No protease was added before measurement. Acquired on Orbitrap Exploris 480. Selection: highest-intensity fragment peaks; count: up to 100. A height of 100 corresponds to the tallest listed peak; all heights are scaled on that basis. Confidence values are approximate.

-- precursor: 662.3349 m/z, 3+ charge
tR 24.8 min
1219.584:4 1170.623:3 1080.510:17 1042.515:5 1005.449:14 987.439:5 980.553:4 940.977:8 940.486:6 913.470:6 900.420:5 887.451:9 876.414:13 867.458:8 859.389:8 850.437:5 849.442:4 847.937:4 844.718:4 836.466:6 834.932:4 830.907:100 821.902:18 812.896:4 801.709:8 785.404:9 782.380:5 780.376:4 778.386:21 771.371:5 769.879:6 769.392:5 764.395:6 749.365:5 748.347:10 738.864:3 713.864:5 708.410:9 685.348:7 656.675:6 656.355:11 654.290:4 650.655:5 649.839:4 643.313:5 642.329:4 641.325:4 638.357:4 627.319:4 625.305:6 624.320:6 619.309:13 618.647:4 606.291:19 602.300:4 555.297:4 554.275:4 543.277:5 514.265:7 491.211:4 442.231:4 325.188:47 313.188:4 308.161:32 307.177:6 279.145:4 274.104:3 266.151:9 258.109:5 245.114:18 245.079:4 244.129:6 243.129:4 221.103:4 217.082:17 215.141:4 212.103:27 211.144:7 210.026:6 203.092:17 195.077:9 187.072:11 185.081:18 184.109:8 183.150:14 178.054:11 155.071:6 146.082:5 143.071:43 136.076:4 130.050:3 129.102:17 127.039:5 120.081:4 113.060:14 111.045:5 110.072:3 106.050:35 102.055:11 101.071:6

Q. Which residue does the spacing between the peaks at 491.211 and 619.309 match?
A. gap=128.098; residue=lysine (K); residue mass=128.095

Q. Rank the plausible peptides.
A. NPLPSKETIEQEKQAGES [99%]

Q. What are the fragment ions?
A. imm. Q 101.07; imm. E 102.06; y1+ 106.05; int. PL-CO 183.15; a2+ 184.11; int. GE 187.07; b2-NH3+ 195.08; int. PL 211.14; b2+ 212.10; int. TI 215.14; y2-H2O+ 217.08; int. EQ 258.11; y3-H2O+ 274.10; b3-H2O+ 307.18; b3-NH3+ 308.16; int. PSK 313.19; b3+ 325.19; int. PSKE 442.23; y5+ 491.21; int. QEKQ 514.27; int. PSKET 543.28; y15+++ 554.28; b10++ 555.30; y6+ 619.31; y17+++ 624.32; y13++ 738.86; y7+ 748.35; y14++ 782.38; y15-H2O++ 821.90; y15++ 830.91; b8-H2O+ 849.44; b8-NH3+ 850.44; y8-NH3+ 859.39; b8+ 867.46; y8+ 876.41; y16++ 887.45; b9+ 980.55; y9-H2O+ 987.44; y9+ 1005.45; y11+ 1219.58